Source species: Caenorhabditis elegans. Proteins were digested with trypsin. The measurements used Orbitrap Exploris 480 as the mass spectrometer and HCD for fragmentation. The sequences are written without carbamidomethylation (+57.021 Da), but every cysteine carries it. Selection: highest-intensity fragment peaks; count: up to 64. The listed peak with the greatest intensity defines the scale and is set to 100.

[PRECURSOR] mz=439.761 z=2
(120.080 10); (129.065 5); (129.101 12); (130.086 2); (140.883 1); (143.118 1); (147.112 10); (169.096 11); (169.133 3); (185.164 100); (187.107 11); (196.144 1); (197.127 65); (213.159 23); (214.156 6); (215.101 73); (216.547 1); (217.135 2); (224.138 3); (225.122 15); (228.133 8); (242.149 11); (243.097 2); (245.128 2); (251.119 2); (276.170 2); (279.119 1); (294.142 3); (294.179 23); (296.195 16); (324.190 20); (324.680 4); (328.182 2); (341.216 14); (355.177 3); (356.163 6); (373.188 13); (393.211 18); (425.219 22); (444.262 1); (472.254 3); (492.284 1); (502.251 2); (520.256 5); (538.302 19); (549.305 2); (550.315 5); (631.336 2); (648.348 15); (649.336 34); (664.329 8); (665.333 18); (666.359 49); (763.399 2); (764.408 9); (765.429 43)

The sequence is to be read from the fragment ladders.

The neutral mass calculated from the precursor m/z 439.761 and charge 2+ is 877.507 Da.

Starting from water plus a proton (19.018), the y series reads from the C-terminus:
y1 147.112: +128.094 = K
y2 294.179: +147.067 = F
y3 425.219: +131.040 = M
y4 538.302: +113.083 = L/I
y5 666.359: +128.057 = Q
y6 765.429: +99.070 = V
What remains between the final y ion and the whole peptide (MH+)? 113.09 = L/I

b ions, from the N-terminus, starting at a proton (1.007):
b2 213.159: +212.152 = possibly L/I + V
b3 341.216: +128.057 = Q

The peptide matched here is IVQLMFK; its mass is calculated as 877.510 Da. Telling L from I takes more than these masses.

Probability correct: 0.99
Fragment annotation:
120.08 imm(F)
129.10 y1-H2O
130.09 y1-NH3
147.11 y1
185.16 a2
213.16 b2
217.14 int(LM-CO)
228.13 int(VQ)
242.15 int(QL)
245.13 int(LM)
276.17 y2-H2O
294.18 y2
324.19 b3-NH3
341.22 b3
373.19 int(QLM)
425.22 y3
472.25 int(VQLM)
520.26 int(QLMF)
538.30 y4
649.34 y5-NH3
666.36 y5
765.43 y6